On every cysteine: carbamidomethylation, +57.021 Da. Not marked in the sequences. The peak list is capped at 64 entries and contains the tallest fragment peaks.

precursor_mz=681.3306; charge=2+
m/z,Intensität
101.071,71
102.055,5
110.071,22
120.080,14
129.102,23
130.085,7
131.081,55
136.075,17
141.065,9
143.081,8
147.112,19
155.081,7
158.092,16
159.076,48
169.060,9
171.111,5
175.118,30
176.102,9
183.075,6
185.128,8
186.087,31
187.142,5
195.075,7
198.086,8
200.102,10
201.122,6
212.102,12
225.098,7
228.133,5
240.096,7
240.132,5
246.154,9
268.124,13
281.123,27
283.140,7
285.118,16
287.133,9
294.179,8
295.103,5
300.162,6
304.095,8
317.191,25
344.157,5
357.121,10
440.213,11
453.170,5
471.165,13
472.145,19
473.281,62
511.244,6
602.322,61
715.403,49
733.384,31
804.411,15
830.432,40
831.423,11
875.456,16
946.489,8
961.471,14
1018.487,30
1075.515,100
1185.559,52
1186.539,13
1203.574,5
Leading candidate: SAQGGMDIEGVAAR, probability 99%
Molecular formula: C54H92N18O21S
Precursor error: +4.5 ppm
Explained intensity: 65%
Backbone bonds with an ion: 11 of 13
From protein: Succinate--CoA ligase [ADP-forming] subunit beta, mitochondrial (DASC09_016000, A0AAV5QIG4)
Neutral mass: 1360.647 Da
Residues whose order the peaks leave open: S1-A2, G10-V11
Peaks accounted for:
y1+: 175.118
y2+: 246.154
y3+: 317.191
y5+: 473.281
y6+: 602.322
y7+: 715.403
y8+: 830.432
y9+: 961.471
y10+: 1018.487
y11+: 1075.515
y12+: 1203.574
b2+: 159.076
b3+: 287.133
b4+: 344.157
y1-NH3+: 158.092
y3-NH3+: 300.162
y12-H2O+: 1185.559
y12-NH3+: 1186.539
b2-H2O+: 141.065
a2+: 131.081
int AA: 143.081
int VA: 171.111
int QG: 186.087
int AQ: 200.102
int GVA: 228.133
int GMD: 304.095
immonium Q: 101.071
immonium E: 102.055

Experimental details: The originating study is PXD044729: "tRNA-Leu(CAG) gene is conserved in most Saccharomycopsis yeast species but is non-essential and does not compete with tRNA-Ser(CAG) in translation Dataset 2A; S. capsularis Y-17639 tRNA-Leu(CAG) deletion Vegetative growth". The sample originates from Saccharomycopsis capsularis. The study asks whether the conserved tRNA-Leu(CAG) gene in Saccharomycopsis yeasts, which translate CUG as serine, contributes to leucine translation at CUG codons. This dataset covers proteomics of an S. capsularis strain with the single tRNA-Leu(CAG) gene deleted, grown vegetatively, to check the amino acid identity at CUG sites. Recorded for this sample: strain: NRRL Y-17639; genotype: tRNA-Leu(CAG) deletion; material: cells; medium: YPD agar; time: 3 days vegetative growth. The sample was digested using trypsin. Instrument for these spectra: Q Exactive. Note that fragments of known charge are reported as if singly charged.